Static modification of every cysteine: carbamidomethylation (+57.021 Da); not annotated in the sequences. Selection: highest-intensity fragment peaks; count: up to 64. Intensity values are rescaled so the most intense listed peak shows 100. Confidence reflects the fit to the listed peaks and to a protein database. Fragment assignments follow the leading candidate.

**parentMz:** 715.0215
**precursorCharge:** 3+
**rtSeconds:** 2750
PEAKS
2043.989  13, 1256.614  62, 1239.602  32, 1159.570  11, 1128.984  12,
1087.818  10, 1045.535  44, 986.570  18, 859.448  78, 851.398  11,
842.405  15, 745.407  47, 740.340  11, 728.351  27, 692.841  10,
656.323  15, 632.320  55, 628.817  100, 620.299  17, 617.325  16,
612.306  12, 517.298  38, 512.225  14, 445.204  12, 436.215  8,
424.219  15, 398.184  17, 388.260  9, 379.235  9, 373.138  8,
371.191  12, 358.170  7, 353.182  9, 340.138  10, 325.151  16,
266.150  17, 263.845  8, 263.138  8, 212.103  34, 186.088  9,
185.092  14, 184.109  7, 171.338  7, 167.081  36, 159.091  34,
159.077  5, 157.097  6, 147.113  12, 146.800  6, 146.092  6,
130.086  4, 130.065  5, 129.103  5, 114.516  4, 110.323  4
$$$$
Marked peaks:
y1-H2O 129.103
y1-NH3 130.086
y1 147.113
internal-SP-CO 157.097
b2 159.077
imm. W 159.091
internal-SP-H2O 167.081
internal-PN-CO 184.109
internal-SP 185.092
internal-GQ 186.088
internal-PN 212.103
b4-H2O 325.151
internal-EQL-H2O 353.182
internal-TAGQ 358.170
internal-EQL 371.191
y3 388.260
internal-PNW 398.184
b5-H2O 424.219
internal-PNWN 512.225
y4 517.298
b7-H2O 612.306
y10-NH3^2 620.299
y10^2 628.817
y5 632.320
y11^2 692.841
internal-PNWNLD 740.340
y6 745.407
y15-NH3^2 842.405
y7 859.448
y8 1045.535
y9 1159.570
y10-NH3 1239.602
y10 1256.614
Peptide call: ASPSVSTAGQPNWNLDEQLK as its M+1 isotope
How sure: 90%
Alternatives: none close
Formula: C92H144N26O33; Source protein: AT-rich interactive domain-containing protein 3B (ARID3B, Q8IVW6); Residues: 164-183; Protein's organism: Homo sapiens

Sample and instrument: Sample: Homo sapiens. Peptides were produced with trypsin as the protease. The experiment used HCD for fragmentation.